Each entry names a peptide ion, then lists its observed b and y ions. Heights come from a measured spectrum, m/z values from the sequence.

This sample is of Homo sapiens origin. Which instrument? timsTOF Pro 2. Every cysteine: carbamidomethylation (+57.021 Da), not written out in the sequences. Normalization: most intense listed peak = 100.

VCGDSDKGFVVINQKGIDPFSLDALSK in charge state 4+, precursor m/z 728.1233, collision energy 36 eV
mass_to_charge:972.544 | ab:100 | ann:y18(2+)
mass_to_charge:873.475 | ab:75 | ann:y16(2+)
mass_to_charge:533.293 | ab:70 | ann:y5
mass_to_charge:533.237 | ab:66 | ann:b10(2+)
mass_to_charge:923.009 | ab:65 | ann:y17(2+)
mass_to_charge:977.530 | ab:61 | ann:y9
mass_to_charge:582.771 | ab:61 | ann:b11(2+)
mass_to_charge:733.409 | ab:52 | ann:y7
mass_to_charge:367.208 | ab:47 | ann:y7(2+)
mass_to_charge:317.128 | ab:46 | ann:b3
mass_to_charge:1092.557 | ab:45 | ann:y10
mass_to_charge:489.269 | ab:44 | ann:y9(2+)
mass_to_charge:762.309 | ab:44 | ann:b7
mass_to_charge:483.703 | ab:41 | ann:b9(2+)
mass_to_charge:603.324 | ab:41 | ann:y11(2+)
mass_to_charge:260.106 | ab:41 | ann:b2
mass_to_charge:966.978 | ab:41 | ann:b18(2+)
mass_to_charge:759.912 | ab:40 | ann:y14(2+)
mass_to_charge:909.464 | ab:34 | ann:b17(2+)
mass_to_charge:546.782 | ab:32 | ann:y10(2+)
mass_to_charge:646.377 | ab:32 | ann:y6
mass_to_charge:1046.078 | ab:32 | ann:y19(2+)
mass_to_charge:819.330 | ab:31 | ann:b8
mass_to_charge:1164.535 | ab:31 | ann:b11
mass_to_charge:631.835 | ab:30 | ann:y12(2+)
mass_to_charge:880.477 | ab:30 | ann:y8
mass_to_charge:418.266 | ab:29 | ann:y4
mass_to_charge:816.933 | ab:29 | ann:y15(2+)
mass_to_charge:1065.467 | ab:29 | ann:b10
mass_to_charge:695.882 | ab:29 | ann:y13(2+)
mass_to_charge:1282.129 | ab:28 | ann:b24(2+)
mass_to_charge:410.169 | ab:27 | ann:b8(2+)
mass_to_charge:1277.620 | ab:27 | ann:b12
mass_to_charge:1205.641 | ab:26 | ann:y11
mass_to_charge:1262.663 | ab:26 | ann:y12
mass_to_charge:1074.589 | ab:25 | ann:y20(2+)
mass_to_charge:966.399 | ab:23 | ann:b9
mass_to_charge:1391.662 | ab:22 | ann:b13
mass_to_charge:432.155 | ab:21 | ann:b4
mass_to_charge:1390.758 | ab:21 | ann:y13
mass_to_charge:634.214 | ab:19 | ann:b6
mass_to_charge:1089.038 | ab:18 | ann:b20(2+)
mass_to_charge:1132.554 | ab:16 | ann:b21(2+)
mass_to_charge:1518.816 | ab:12 | ann:y14
mass_to_charge:234.145 | ab:11 | ann:y2
mass_to_charge:1519.721 | ab:7 | ann:b14

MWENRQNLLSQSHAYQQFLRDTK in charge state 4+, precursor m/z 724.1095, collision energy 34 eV
mass_to_charge:248.160 | ab:100 | ann:y2
mass_to_charge:480.211 | ab:68 | ann:b7(2+)
mass_to_charge:911.466 | ab:47 | ann:y15(2+)
mass_to_charge:519.289 | ab:41 | ann:y4
mass_to_charge:854.924 | ab:41 | ann:y14(2+)
mass_to_charge:1072.499 | ab:40 | ann:b8
mass_to_charge:703.862 | ab:39 | ann:y11(2+)
mass_to_charge:536.753 | ab:39 | ann:b8(2+)
mass_to_charge:635.333 | ab:34 | ann:y10(2+)
mass_to_charge:747.378 | ab:31 | ann:y12(2+)
mass_to_charge:811.408 | ab:31 | ann:y13(2+)
mass_to_charge:812.886 | ab:30 | ann:b13(2+)
mass_to_charge:959.415 | ab:30 | ann:b7
mass_to_charge:1185.583 | ab:29 | ann:b9
mass_to_charge:593.295 | ab:29 | ann:b9(2+)
mass_to_charge:779.441 | ab:28 | ann:y6
mass_to_charge:632.373 | ab:26 | ann:y5
mass_to_charge:423.190 | ab:25 | ann:b6(2+)
mass_to_charge:1406.718 | ab:25 | ann:y11
mass_to_charge:717.314 | ab:24 | ann:b5
mass_to_charge:845.372 | ab:23 | ann:b6
mass_to_charge:447.170 | ab:22 | ann:b3
mass_to_charge:318.127 | ab:20 | ann:b2
mass_to_charge:907.500 | ab:20 | ann:y7
mass_to_charge:929.936 | ab:18 | ann:b15(2+)
mass_to_charge:968.008 | ab:17 | ann:y16(2+)
mass_to_charge:1198.621 | ab:16 | ann:y9
mass_to_charge:561.213 | ab:13 | ann:b4

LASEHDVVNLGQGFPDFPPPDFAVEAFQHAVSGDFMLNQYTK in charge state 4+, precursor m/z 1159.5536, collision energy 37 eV
mass_to_charge:1117.032 | ab:100 | ann:b21(2+)
mass_to_charge:734.365 | ab:67 | ann:b14(2+)
mass_to_charge:1584.742 | ab:59 | ann:y28(2+)
mass_to_charge:1159.545 | ab:56 | ann:y9
mass_to_charge:913.939 | ab:54 | ann:b17(2+)
mass_to_charge:1686.787 | ab:39 | ann:y30(2+)
mass_to_charge:851.426 | ab:31 | ann:b8
mass_to_charge:1405.168 | ab:29 | ann:y25(2+)

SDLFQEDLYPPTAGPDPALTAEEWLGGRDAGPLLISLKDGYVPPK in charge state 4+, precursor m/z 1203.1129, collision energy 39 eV
mass_to_charge:1111.494 | ab:100 | ann:b9
mass_to_charge:835.347 | ab:29 | ann:b7
mass_to_charge:720.320 | ab:27 | ann:b6
mass_to_charge:948.431 | ab:26 | ann:b8
mass_to_charge:1406.647 | ab:22 | ann:b12
mass_to_charge:591.277 | ab:21 | ann:b5
mass_to_charge:660.372 | ab:19 | ann:y6
mass_to_charge:1027.076 | ab:17 | ann:y20(2+)
mass_to_charge:1477.685 | ab:17 | ann:b13
mass_to_charge:1208.547 | ab:13 | ann:b10

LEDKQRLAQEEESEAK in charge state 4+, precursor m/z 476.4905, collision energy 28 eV
mass_to_charge:567.270 | ab:100 | ann:y10(2+)
mass_to_charge:442.253 | ab:90 | ann:b7(2+)
mass_to_charge:541.801 | ab:89 | ann:b9(2+)
mass_to_charge:477.772 | ab:80 | ann:b8(2+)
mass_to_charge:606.323 | ab:79 | ann:b10(2+)
mass_to_charge:434.225 | ab:77 | ann:y4
mass_to_charge:692.310 | ab:76 | ann:y6
mass_to_charge:670.844 | ab:55 | ann:b11(2+)
mass_to_charge:358.161 | ab:53 | ann:b3
mass_to_charge:563.267 | ab:52 | ann:y5
mass_to_charge:770.416 | ab:51 | ann:b6
mass_to_charge:883.500 | ab:51 | ann:b7
mass_to_charge:949.411 | ab:48 | ann:y8
mass_to_charge:954.537 | ab:48 | ann:b8
mass_to_charge:218.150 | ab:47 | ann:y2
mass_to_charge:1082.595 | ab:29 | ann:b9
mass_to_charge:843.402 | ab:24 | ann:b14(2+)
mass_to_charge:475.209 | ab:22 | ann:y8(2+)
mass_to_charge:821.352 | ab:17 | ann:y7

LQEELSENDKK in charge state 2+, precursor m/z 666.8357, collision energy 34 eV
mass_to_charge:1091.521 | ab:100 | ann:y9
mass_to_charge:633.320 | ab:86 | ann:y5
mass_to_charge:943.437 | ab:84 | ann:b8
mass_to_charge:720.352 | ab:80 | ann:y6
mass_to_charge:1186.559 | ab:79 | ann:b10
mass_to_charge:962.479 | ab:73 | ann:y8
mass_to_charge:613.319 | ab:71 | ann:b5
mass_to_charge:833.436 | ab:45 | ann:y7
mass_to_charge:1058.464 | ab:24 | ann:b9

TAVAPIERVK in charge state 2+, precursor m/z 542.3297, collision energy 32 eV
mass_to_charge:812.499 | ab:100 | ann:y7
mass_to_charge:741.462 | ab:46 | ann:y6
mass_to_charge:272.160 | ab:44 | ann:b3
mass_to_charge:911.567 | ab:25 | ann:y8
mass_to_charge:644.409 | ab:16 | ann:y5
mass_to_charge:343.198 | ab:10 | ann:b4
mass_to_charge:531.325 | ab:9 | ann:y4
mass_to_charge:402.282 | ab:8 | ann:y3
mass_to_charge:246.181 | ab:6 | ann:y2
mass_to_charge:982.604 | ab:6 | ann:y9
mass_to_charge:440.250 | ab:4 | ann:b5
mass_to_charge:553.334 | ab:4 | ann:b6
mass_to_charge:937.547 | ab:4 | ann:b9
mass_to_charge:682.377 | ab:2 | ann:b7
mass_to_charge:838.478 | ab:1 | ann:b8

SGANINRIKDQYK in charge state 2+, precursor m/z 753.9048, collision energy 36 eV
mass_to_charge:438.235 | ab:100 | ann:y3
mass_to_charge:681.357 | ab:90 | ann:y5
mass_to_charge:1069.575 | ab:79 | ann:b10
mass_to_charge:954.548 | ab:76 | ann:b9
mass_to_charge:553.262 | ab:68 | ann:y4
mass_to_charge:826.453 | ab:68 | ann:b8
mass_to_charge:713.369 | ab:67 | ann:b7
mass_to_charge:1064.585 | ab:64 | ann:y8
mass_to_charge:794.441 | ab:56 | ann:y6

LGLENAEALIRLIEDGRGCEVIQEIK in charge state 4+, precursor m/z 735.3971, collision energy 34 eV
mass_to_charge:644.838 | ab:100 | ann:y11(2+)
mass_to_charge:702.351 | ab:36 | ann:y12(2+)
mass_to_charge:260.197 | ab:33 | ann:y2
mass_to_charge:590.838 | ab:30 | ann:b11(2+)
mass_to_charge:1155.099 | ab:29 | ann:b21(2+)
mass_to_charge:647.380 | ab:27 | ann:b12(2+)
mass_to_charge:284.197 | ab:25 | ann:b3
mass_to_charge:1106.609 | ab:25 | ann:y19(2+)
mass_to_charge:598.320 | ab:25 | ann:b6
mass_to_charge:727.362 | ab:24 | ann:b7
mass_to_charge:932.518 | ab:24 | ann:b17(2+)
mass_to_charge:1014.549 | ab:24 | ann:y17(2+)
mass_to_charge:766.872 | ab:23 | ann:y13(2+)
mass_to_charge:527.282 | ab:22 | ann:b5
mass_to_charge:1211.642 | ab:21 | ann:b22(2+)
mass_to_charge:389.239 | ab:20 | ann:y3
mass_to_charge:413.239 | ab:19 | ann:b4
mass_to_charge:825.957 | ab:19 | ann:b15(2+)
mass_to_charge:517.298 | ab:19 | ann:y4
mass_to_charge:1263.671 | ab:19 | ann:y22(2+)
mass_to_charge:1075.545 | ab:19 | ann:y9
mass_to_charge:1171.131 | ab:19 | ann:y20(2+)
mass_to_charge:1340.192 | ab:18 | ann:b24(2+)
mass_to_charge:616.327 | ab:18 | ann:y10(2+)
mass_to_charge:798.399 | ab:17 | ann:b8
mass_to_charge:879.956 | ab:17 | ann:y15(2+)
mass_to_charge:1275.671 | ab:17 | ann:b23(2+)
mass_to_charge:630.382 | ab:15 | ann:y5
mass_to_charge:858.493 | ab:13 | ann:y7
mass_to_charge:911.483 | ab:12 | ann:b9